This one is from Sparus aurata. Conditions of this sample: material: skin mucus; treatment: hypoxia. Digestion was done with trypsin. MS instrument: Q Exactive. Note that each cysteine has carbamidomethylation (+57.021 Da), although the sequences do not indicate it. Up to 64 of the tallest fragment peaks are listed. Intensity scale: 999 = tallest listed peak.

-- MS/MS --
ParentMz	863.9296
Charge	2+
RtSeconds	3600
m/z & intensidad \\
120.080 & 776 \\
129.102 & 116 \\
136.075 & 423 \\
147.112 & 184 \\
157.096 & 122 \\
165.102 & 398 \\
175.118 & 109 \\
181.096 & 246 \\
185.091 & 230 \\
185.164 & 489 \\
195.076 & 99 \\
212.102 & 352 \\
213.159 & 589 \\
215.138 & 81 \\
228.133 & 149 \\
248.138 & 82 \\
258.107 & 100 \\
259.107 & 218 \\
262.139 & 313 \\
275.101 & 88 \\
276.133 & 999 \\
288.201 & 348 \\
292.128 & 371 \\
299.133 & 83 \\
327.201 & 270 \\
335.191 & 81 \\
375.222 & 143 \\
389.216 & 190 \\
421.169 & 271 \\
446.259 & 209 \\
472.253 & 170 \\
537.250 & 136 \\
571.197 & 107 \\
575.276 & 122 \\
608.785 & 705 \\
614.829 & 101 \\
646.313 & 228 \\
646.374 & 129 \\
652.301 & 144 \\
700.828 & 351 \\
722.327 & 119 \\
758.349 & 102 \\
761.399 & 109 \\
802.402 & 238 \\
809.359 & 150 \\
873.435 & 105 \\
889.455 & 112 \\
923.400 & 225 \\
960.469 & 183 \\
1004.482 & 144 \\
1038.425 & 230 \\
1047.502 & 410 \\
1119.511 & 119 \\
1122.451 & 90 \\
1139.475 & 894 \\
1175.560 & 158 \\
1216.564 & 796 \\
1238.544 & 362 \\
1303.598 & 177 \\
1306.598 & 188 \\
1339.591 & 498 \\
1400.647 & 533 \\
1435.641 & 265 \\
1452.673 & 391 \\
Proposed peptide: VLNPSPDDQDTVAIDK - 99%
Modified residues: none | Molecular formula: C73H119N19O29 | Error: +1.5 ppm | Cleavages seen: 13 of 15 | Source protein: Catechol-O-methyltransferase domain containing 1 (COMTD1, A0A671WL19) | Position in protein: 214-229 | Taxon: Sparus aurata
Assignments: 129.102: y1-18; 147.112: y1; 185.164: a2; 213.159: b2; 262.139: y2; 299.133: int NPS; 327.201: b3; 375.222: y3; 446.259: y4; 571.197: int PDDQD; 608.785: y11^2; 646.374: y6; 652.301: y12^2; 700.828: y13^2; 761.399: y7; 889.455: y8; 1004.482: y9; 1119.511: y10; 1216.564: y11; 1303.598: y12; 1400.647: y13
Probably mixed in: FQLTVTDNSGQSDSTK/2 at m/z 864.41, with 276.133: b2; 335.191: y3; 389.216: b3; 537.250: y5; 722.327: y7; 809.359: y8; 923.400: y9; 1038.425: y10; 1139.475: y11; 1238.544: y12; 1339.591: y13; 1452.673: y14